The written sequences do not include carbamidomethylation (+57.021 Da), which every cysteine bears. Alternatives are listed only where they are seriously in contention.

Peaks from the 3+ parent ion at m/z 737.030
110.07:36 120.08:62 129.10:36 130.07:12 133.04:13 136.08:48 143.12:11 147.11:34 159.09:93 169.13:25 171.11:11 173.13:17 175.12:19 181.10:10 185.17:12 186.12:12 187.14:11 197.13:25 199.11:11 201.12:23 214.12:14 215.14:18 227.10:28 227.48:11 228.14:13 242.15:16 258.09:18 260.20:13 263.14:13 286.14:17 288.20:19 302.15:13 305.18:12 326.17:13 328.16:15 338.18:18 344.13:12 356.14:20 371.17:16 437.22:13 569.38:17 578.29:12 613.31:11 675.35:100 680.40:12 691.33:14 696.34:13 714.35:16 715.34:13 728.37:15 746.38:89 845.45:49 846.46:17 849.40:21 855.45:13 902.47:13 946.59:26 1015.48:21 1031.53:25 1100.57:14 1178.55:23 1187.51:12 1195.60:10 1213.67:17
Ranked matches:
1. EKMPEVPGFYWVAPCISAK: 99%
Chemical formula: C103H153N23O27S2; Backbone bonds with an ion: 9 of 18; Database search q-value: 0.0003
Peaks accounted for:
675.35 → y6
159.09 → immonium W
746.38 → y7
120.08 → immonium F
845.45 → y8
136.08 → immonium Y
129.10 → y1-H2O
147.11 → y1
227.10 → int PE
1031.53 → y9
197.13 → int VP
169.13 → int VP-CO
1178.55 → b10
201.12 → y2-NH3
1015.48 → b9
338.18 → y6²⁺
258.09 → int PC
371.17 → b3-H2O
714.35 → b6
728.37 → y7-H2O
691.33 → y12-NH3²⁺
302.15 → int PGF
696.34 → b6-H2O
133.04 → immonium C(cam)
326.17 → int PEV
305.18 → y3
578.29 → y5
171.11 → int VA
143.12 → int VA-CO
199.11 → int PE-CO

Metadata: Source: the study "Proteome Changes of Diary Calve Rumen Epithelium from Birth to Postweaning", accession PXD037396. Sample origin: Bos taurus. Peptides were generated by digestion with trypsin. These are HCD spectra acquired on Q Exactive HF.